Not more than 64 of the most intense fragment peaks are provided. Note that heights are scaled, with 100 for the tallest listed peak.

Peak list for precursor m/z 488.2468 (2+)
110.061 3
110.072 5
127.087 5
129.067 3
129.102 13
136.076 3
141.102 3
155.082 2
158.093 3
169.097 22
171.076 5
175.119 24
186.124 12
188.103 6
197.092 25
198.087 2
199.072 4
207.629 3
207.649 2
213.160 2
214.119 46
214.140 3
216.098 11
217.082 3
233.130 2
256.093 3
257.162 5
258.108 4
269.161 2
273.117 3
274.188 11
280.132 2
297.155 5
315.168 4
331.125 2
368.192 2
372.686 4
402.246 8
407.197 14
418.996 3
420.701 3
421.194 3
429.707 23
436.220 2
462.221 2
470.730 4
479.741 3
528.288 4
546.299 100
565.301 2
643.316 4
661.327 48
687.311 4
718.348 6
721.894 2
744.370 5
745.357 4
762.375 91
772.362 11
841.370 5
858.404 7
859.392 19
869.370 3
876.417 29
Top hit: VNTDGSQVR (prob. 0.99)
Mods: none | Molecular formula: C38H66N14O16 | Precursor error: +0.9 ppm | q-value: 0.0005 | Measured neutral mass: 974.479 Da
Identified fragments: 175.119 y1; 274.188 y2; 402.246 y3; 546.299 y5; 661.327 y6; 762.375 y7; 876.417 y8; 214.119 b2; 315.168 b3; 158.093 y1-NH3; 257.162 y2-NH3; 528.288 y5-H2O; 643.316 y6-H2O; 744.370 y7-H2O; 372.686 y7-H2O^2; 858.404 y8-H2O; 859.392 y8-NH3; 429.707 y8-H2O^2; 197.092 b2-NH3; 297.155 b3-H2O; 186.124 a2; 188.103 int(NT-CO); 198.087 int(NT-H2O); 199.072 int(TD-H2O); 216.098 int(NT); 217.082 int(TD); 273.117 int(GSQ); 331.125 int(NTD)

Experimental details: Protease used: trypsin. Precursors were fragmented using HCD; instrument: Q Exactive.